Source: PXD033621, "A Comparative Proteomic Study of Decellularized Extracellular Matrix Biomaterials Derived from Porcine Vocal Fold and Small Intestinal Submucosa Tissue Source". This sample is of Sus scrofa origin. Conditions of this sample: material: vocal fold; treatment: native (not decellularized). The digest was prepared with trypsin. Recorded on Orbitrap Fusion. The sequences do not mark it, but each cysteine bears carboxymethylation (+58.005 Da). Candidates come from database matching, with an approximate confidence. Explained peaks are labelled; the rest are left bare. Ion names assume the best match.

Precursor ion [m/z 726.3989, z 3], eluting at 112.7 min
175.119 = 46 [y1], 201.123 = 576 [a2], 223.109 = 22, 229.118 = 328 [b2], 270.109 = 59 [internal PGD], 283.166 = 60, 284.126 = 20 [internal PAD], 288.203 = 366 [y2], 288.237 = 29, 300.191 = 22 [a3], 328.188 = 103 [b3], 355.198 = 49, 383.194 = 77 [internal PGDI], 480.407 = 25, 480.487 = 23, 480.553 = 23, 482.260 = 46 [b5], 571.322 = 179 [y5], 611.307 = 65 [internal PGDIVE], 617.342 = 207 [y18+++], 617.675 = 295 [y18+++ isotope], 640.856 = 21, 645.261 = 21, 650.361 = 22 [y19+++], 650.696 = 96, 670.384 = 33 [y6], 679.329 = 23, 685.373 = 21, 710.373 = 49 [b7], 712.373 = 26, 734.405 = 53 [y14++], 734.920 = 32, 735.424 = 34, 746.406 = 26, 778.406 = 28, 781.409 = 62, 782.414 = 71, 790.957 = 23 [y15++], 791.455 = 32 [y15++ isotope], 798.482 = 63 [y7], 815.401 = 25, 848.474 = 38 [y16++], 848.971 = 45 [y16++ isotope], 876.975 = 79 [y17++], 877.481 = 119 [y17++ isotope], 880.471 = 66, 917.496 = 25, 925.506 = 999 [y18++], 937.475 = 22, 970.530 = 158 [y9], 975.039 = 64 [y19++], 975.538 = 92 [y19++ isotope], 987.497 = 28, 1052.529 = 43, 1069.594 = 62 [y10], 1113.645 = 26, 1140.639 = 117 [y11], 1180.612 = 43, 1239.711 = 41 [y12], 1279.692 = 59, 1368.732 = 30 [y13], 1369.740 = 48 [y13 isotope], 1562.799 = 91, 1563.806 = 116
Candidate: DIVPGDIVEVAVGDKVPADLR, toss-up, 50% / DIVPGDIVEVAVGDKVPADIR, toss-up, 50%
I/L variants: identical fragment masses.
Neutral mass: 2176.175 Da